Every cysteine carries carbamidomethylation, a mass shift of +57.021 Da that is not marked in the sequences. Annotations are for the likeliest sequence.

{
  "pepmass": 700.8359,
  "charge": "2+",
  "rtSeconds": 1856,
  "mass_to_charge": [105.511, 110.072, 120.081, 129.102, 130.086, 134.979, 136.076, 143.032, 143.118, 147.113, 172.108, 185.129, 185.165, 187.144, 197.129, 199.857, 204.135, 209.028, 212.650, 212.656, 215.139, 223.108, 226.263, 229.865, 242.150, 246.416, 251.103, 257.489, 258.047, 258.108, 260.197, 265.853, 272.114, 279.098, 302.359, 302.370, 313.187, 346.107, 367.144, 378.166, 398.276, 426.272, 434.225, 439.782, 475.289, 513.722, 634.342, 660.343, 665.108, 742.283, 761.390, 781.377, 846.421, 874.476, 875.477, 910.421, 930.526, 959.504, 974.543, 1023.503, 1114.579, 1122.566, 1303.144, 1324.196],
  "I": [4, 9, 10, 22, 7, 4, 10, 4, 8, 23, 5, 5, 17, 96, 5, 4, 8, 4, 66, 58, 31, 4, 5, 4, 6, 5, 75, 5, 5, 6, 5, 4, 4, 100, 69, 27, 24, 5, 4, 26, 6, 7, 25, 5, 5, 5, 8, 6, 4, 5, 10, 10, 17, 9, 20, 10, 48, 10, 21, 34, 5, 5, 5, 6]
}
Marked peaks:
m/z 129.102: y1-H2O
m/z 130.086: y1-NH3
m/z 136.076: immonium Y
m/z 147.113: y1
m/z 204.135: y2
m/z 251.103: a2
m/z 279.098: b2
m/z 378.166: b3
m/z 434.225: y4
m/z 634.342: y6
m/z 781.377: y7
m/z 846.421: y8-CH4SO
m/z 910.421: y8
m/z 959.504: y9-CH4SO
m/z 1023.503: y9
m/z 1122.566: y10
Candidate: DYVIEM(+15.99)SLSE(+14.02)GK [0.90]
PTMs: oxidation on M6 and methylation on E10
Calculated mass: 1399.6541 Da
Intensity explained: 36%
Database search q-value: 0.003
Order not shown by the fragments: D1-Y2, S7-L8, S9-E10

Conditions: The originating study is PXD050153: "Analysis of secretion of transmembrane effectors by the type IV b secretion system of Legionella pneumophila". Species of origin: Legionella pneumophila. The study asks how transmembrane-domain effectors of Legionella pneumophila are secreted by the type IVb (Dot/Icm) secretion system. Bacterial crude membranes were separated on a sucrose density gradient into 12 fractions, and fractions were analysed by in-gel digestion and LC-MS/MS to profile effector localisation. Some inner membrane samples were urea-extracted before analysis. The peptides result from digestion with trypsin. Spectra from Q Exactive, fragmentation method HCD.